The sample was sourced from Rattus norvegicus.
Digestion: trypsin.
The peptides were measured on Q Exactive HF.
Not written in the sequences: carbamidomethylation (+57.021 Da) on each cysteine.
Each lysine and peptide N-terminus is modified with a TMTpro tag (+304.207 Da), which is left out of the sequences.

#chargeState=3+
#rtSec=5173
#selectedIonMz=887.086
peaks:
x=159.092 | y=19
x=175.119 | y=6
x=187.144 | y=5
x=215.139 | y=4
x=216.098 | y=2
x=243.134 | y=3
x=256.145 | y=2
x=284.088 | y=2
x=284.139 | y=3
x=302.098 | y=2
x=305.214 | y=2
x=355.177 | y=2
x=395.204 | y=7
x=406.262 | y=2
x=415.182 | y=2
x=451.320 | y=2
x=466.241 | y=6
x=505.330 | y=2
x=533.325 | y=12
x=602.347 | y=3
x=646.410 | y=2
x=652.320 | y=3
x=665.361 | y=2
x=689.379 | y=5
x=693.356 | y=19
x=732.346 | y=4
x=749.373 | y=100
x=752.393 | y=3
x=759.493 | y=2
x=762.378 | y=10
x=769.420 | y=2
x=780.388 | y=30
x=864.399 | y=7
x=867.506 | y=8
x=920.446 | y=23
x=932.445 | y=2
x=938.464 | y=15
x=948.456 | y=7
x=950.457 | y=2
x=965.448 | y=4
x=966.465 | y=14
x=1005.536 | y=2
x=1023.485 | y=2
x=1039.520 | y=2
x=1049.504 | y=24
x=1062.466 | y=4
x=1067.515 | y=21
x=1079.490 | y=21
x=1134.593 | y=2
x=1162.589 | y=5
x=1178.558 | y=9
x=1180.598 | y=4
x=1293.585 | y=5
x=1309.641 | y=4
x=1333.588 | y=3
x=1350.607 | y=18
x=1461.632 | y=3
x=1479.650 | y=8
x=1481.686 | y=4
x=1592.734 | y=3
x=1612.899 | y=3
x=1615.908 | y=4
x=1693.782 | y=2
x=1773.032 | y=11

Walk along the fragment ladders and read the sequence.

Charge 3+ and m/z 887.086 put the neutral mass of the precursor at 2658.236 Da.

y ladder (C-terminus first), start = water + proton (19.018):
y1 175.119: +156.101 = R
y3 395.204: +220.085 = a gap that fits G + Y (order open)
y4 466.241: +71.037 = A
y5 652.320: +186.079 = W
y6 749.373: +97.053 = P
y7 864.399: +115.026 = D
y8 965.448: +101.049 = T
y9 1079.490: +114.042 = N
y10 1178.558: +99.068 = V
y11 1293.585: +115.027 = D
y12 1350.607: +57.022 = G
y13 1479.650: +129.043 = E
y14 1592.734: +113.084 = L/I
y15 1693.782: +101.048 = T
Last y ion to MH+: 965.46 = a gap of unknown composition

Starting from a proton (1.007), the b series reads from the N-terminus:
b2 533.325: +532.318 = a gap that fits D + L/I, or E + V, or M + P, after taking off the terminal +304.21 (order open)
b3 693.356: +160.031 = C(+57.02)
b4 780.388: +87.032 = S
b5 966.465: +186.077 = W
b6 1067.515: +101.050 = T
b7 1180.598: +113.083 = L/I
b8 1309.641: +129.043 = E
b10 1481.686: +172.045 = a gap that fits D + G (order open)

These singly charged ions give only part of the sequence: [532.318]CSWTLEGDVNTDPWA[220.085]R. L = Leu or Ile.

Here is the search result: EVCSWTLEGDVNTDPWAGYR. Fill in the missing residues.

532.318 Da is [TMTpro]-EV, whose residues add up to 532.318.
220.085 Da is GY, whose residues add up to 220.085.
Total: 2658.235 Da calculated, 2658.236 Da from the precursor.

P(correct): 99%
Peak annotations: {"159.09": "imm(W)", "175.12": "y1", "187.14": "TL-CO internal", "215.14": "TL internal", "216.10": "NT internal", "243.13": "LE internal", "256.15": "PW-CO internal", "284.09": "EGD-H2O internal", "284.14": "PW internal", "302.10": "EGD internal", "305.21": "cleaved tag", "355.18": "PWA internal", "395.20": "y3", "406.26": "a1", "415.18": "LEGD internal", "466.24": "y4", "505.33": "a2", "533.33": "b2", "652.32": "y5", "665.36": "a3", "693.36": "b3", "732.35": "y6-NH3", "749.37": "y6", "752.39": "a4", "762.38": "b4-H2O", "780.39": "b4", "864.40": "y7", "948.46": "b5-H2O", "965.45": "y8", "966.47": "b5", "1039.52": "a6", "1049.50": "b6-H2O", "1062.47": "y9-NH3", "1067.52": "b6", "1079.49": "y9", "1162.59": "b7-H2O", "1178.56": "y10", "1180.60": "b7", "1293.59": "y11", "1309.64": "b8", "1333.59": "y12-NH3", "1350.61": "y12", "1461.63": "y13-H2O", "1479.65": "y13", "1481.69": "b10", "1592.73": "y14", "1693.78": "y15"}